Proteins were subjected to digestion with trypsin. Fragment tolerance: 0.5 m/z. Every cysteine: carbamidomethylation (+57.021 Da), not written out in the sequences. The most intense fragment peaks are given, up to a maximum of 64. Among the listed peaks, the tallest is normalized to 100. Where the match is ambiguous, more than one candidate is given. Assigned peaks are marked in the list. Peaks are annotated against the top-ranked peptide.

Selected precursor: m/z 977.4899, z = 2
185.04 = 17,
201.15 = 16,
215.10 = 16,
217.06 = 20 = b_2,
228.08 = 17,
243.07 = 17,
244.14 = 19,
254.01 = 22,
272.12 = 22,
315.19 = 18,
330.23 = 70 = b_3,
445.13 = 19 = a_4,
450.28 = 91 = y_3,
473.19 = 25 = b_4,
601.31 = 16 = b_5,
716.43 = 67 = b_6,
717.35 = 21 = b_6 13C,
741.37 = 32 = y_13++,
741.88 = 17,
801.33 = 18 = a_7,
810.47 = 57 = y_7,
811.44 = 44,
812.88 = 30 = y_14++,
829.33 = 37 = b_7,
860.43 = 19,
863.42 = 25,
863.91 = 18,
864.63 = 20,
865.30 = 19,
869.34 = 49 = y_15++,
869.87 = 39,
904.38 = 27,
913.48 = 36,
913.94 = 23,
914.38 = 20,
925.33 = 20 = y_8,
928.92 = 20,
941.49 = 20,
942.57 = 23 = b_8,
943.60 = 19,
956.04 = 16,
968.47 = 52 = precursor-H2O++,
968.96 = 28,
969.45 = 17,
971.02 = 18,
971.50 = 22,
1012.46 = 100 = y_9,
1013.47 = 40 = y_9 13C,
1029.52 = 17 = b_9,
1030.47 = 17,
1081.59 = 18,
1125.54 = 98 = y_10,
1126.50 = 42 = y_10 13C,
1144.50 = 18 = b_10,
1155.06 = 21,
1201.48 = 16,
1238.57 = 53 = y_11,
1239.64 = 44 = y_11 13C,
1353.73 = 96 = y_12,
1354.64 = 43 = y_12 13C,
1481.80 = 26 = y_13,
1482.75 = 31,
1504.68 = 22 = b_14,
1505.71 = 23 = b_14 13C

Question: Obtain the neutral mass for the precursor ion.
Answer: Result 1952.965 Da; calc: (m/z − 1.00728) × 2.

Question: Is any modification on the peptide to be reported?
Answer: Yes. What should be reported: methylation on E4.

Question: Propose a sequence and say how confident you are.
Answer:
1. TDLE[Methyl]KDIISDTSGDFRK	very likely